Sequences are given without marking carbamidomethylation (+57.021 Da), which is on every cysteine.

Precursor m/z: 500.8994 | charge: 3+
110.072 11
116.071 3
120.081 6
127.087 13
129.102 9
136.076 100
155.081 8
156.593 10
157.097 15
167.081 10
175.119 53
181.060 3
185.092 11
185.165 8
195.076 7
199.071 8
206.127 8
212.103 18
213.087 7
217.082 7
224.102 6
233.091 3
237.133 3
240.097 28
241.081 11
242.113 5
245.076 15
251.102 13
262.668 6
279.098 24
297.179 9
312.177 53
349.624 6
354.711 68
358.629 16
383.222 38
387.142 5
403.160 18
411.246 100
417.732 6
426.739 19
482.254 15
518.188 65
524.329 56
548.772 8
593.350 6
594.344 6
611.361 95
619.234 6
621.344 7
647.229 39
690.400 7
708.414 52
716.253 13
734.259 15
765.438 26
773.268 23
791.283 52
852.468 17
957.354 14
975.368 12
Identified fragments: y1 (175.119), y2 (312.177), y2 2+ (156.593), y7 (852.468), y7 2+ (426.739), y9 2+ (548.772), b8 (791.283), y7-H2O 2+ (417.732), y8-H2O 2+ (482.254), b8-H2O (773.268), a2 (233.091), imm. H (110.072)
Putative peptide: MESGDEAAIERHR
ID confidence: 90%
Calculated mass: 1499.6787 Da | Error: -1.5 ppm | Share of listed intensity explained: 21% | From protein: Ribonuclease H2 subunit C (RNASEH2C, Q8TDP1) | Protein positions: 1-13 | Taxon: Homo sapiens | Precursor neutral mass: 1499.676 Da

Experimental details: The specimen is from Homo sapiens. Conditions of this sample: strain: MiaPaCa-2; material: cell lysate immunoprecipitate; treatment: glucose starvation; time: 24 h; extract: anti-GFP immunoprecipitation (GFP-Trap). For digestion, trypsin was used. The fragmentation method was HCD, and the measurements were made on Q Exactive Plus.